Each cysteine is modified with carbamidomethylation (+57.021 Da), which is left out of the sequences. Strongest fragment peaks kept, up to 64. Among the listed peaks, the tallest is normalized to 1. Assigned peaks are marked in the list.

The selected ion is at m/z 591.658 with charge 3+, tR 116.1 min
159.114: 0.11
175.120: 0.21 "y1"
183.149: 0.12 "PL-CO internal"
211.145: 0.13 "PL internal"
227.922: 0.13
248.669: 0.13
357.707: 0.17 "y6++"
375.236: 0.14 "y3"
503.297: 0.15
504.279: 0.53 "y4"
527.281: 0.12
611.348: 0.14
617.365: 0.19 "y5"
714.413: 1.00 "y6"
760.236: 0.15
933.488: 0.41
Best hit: APLTIGFLMDPLETVR 0.90
Mods: none; Formula: C81H133N19O23S; Monoisotopic mass: 1771.9542 Da; Matched intensity: 65%; Cleavages seen: 5 of 15; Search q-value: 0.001; Protein: Glutathione synthetase (gshB, Q1DGC3); Position in protein: 2-17; Taxon: Myxococcus xanthus; Neutral mass: 1771.952 Da; Residues whose order the peaks leave open: A1-D10, T14-V15

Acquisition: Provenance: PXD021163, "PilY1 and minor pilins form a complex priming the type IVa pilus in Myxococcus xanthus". The sample originates from Myxococcus xanthus DK 1622. Conditions of this sample: strain: DK1622 derivative. Protease used: trypsin. Data acquired on Q Exactive.